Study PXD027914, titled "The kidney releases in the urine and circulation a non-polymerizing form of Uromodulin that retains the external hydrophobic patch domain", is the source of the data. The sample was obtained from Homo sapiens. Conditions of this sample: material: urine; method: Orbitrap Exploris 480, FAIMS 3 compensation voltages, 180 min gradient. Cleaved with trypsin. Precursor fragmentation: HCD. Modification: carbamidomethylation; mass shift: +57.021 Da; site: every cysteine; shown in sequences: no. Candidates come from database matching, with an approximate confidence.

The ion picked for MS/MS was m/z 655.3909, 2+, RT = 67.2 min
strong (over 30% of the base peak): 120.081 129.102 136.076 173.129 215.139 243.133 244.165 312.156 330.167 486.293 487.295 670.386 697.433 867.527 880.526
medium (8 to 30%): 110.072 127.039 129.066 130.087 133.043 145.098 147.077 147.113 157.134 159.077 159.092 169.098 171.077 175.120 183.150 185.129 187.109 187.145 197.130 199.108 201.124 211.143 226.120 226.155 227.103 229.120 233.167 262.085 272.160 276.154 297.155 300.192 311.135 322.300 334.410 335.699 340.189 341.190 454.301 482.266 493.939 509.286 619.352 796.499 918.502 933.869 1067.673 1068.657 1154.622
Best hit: IESIAVAATPIPK [near certain, 99%]
Molecular formula: C60H104N14O18; Cleavages seen: 8 of 12; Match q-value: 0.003; Protein match: Dipeptidyl peptidase 1 (CTSC, P53634); Location: 450-462; Species: Homo sapiens; Residues the ladder does not order: I1-E2, A7-T9, P10-I11
What each peak is:
- 147.11: y1
- 244.17: y2
- 454.30: y4
- 697.43: y7
- 796.50: y8
- 867.53: y9
- 243.13: b2
- 330.17: b3
- 129.10: y1-H2O
- 130.09: y1-NH3
- 226.16: y2-H2O
- 312.16: b3-H2O
- 215.14: a2
- 272.16: internal SIA